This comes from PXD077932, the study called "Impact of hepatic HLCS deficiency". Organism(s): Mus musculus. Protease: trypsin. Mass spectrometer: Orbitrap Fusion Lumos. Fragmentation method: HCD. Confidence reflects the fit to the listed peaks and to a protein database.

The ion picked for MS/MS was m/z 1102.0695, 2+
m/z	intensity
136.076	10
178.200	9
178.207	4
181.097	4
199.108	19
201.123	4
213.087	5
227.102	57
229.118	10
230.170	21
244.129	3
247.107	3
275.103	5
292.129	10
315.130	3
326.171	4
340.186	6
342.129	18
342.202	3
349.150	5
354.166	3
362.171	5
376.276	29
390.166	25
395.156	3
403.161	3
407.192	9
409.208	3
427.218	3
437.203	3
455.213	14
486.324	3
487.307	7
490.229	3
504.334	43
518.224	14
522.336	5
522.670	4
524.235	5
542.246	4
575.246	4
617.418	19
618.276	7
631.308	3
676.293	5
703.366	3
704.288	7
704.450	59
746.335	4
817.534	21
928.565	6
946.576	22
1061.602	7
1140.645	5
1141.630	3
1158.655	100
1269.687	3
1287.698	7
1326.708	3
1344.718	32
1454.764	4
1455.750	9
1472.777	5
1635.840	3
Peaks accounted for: y1 +K(+229.16) 376.276; y2 +Q 504.334; y3 +I 617.418; y4 +S 704.450; y5 +I 817.534; y6 +E 946.576; y7 +D 1061.602; y8 +P 1158.655; y9 +E 1287.698; y10 +G 1344.718; y11 +Q 1472.777; y12 +Y 1635.840; b2 +ID 229.118; b3 +L 342.202; y2-H2O 486.324; y2-NH3 487.307; y6-H2O 928.565; y8-H2O 1140.645; y8-NH3 1141.630; y9-H2O 1269.687; y10-H2O 1326.708; y11-H2O 1454.764; y11-NH3 1455.750; a2 201.123; int. PE-CO 199.108; int. PD 213.087; int. PE 227.102; int. YQ 292.129; int. QGE 315.130; int. DLP 326.171; int. LPE 340.186; int. EPD 342.129; int. YQG 349.150; int. PEY 390.166; int. DLPE 455.213; int. PEYQ 518.224; int. PDEIS 542.246; int. PEYQG 575.246; int. PEYQGE 704.288; Imm-Y 136.076; whole tag 230.170
Likeliest peptide: IDLPEYQGEPDEISIQK(+229.16)
Probability: 99%
Alternative assignments: none
Modifications: a TMT 6/10/11-plex tag on K17 | Formula: C95[13C]4H156N21[15N]O34 | Calculated monoisotopic mass: 2202.1259 Da | Precursor error: -0.7 ppm | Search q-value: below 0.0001 | Source protein: Inosine triphosphate pyrophosphatase (Itpa, Q9D892) | Neutral mass: 2202.124 Da